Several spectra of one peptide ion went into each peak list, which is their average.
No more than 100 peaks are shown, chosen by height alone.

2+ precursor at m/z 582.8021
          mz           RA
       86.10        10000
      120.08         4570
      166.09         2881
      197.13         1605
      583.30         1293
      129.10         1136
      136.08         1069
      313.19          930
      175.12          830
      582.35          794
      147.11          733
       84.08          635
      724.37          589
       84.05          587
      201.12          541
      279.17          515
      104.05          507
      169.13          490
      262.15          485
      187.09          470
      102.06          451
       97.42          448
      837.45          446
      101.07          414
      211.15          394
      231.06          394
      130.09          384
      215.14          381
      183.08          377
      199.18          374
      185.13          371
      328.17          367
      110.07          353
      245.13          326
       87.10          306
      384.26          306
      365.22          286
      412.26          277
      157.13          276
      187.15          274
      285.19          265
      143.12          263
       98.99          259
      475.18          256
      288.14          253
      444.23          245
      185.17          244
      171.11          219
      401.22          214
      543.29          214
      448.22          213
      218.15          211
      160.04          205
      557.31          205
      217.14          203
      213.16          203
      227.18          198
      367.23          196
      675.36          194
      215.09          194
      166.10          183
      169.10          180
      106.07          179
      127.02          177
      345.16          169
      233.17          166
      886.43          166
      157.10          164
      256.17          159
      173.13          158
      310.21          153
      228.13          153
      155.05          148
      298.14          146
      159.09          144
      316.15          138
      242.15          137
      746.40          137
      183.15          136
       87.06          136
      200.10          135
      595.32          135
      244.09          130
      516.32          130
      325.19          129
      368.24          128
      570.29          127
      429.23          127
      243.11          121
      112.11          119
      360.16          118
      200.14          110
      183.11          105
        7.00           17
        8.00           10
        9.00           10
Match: VGVGVMLN(deam)DLF (99%)
Molecular formula: C53H85N11O16S
Theoretical neutral mass: 1163.5896 Da
Matched intensity: 51%
Bond coverage: 7 of 10
Source protein: Phospholipase A1 (pldA, P0A921)
Location: 279-289
Protein's organism: Escherichia coli
Matched peaks:
* 86.10 = imm L/I
* 87.10 = imm L/I 13C
* 104.05 = imm M
* 120.08 = imm F
* 129.10 = a2+
* 157.10 = b2+
* 166.09 = y1+
* 217.14 = int. ML-CO
* 231.06 = int. N(deam)D
* 245.13 = int. ML
* 256.17 = b3+
* 279.17 = y2+
* 285.19 = a4+
* 288.14 = int. GVM
* 313.19 = b4+
* 360.16 = int. MLN(deam)
* 384.26 = a5+
* 401.22 = int. GVML
* 412.26 = b5+
* 475.18 = int. MLN(deam)D
* 543.29 = b6+
* 886.43 = b9+

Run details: Organism(s): Escherichia coli. Acquired with HCD fragmentation.